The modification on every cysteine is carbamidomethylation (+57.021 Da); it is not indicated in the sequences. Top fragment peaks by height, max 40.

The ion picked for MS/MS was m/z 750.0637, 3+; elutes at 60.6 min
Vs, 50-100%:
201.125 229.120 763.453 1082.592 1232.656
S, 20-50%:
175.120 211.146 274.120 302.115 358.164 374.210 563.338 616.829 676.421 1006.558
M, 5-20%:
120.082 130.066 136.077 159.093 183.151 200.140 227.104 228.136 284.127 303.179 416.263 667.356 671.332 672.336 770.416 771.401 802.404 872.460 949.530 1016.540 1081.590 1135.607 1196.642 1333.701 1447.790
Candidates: {"DLEAPLYLTPEGWSLFLQR": "almost certain, 99%"}
Modified residues: none | Formula: C106H158N24O30 | Precursor error: +5.2 ppm | Explained intensity: 76% | Bonds covered: 14 of 18 | From protein: Tubulin monoglycylase TTLL3 (TTLL3, Q9Y4R7) | Taxon: Homo sapiens | Order taken from the database: D1-L2, A4-Y7
Fragment assignments:
120.082  immonium F
136.077  immonium Y
159.093  immonium W
175.120  y1+
183.151  int. PL-CO
201.125  a2+
211.146  int. PL
227.104  int. PE
229.120  b2+
274.120  int. WS
284.127  int. PEG
303.179  y2+
358.164  b3+
374.210  int. PLY
416.263  y3+
563.338  y4+
616.829  y10++
667.356  y11++
676.421  y5+
763.453  y6+
802.404  b7+
949.530  y7+
1006.558  y8+
1016.540  b9+
1135.607  y9+
1232.656  y10+
1333.701  y11+

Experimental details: Biological source: Homo sapiens. The digesting enzyme was trypsin. The method of fragmentation was HCD.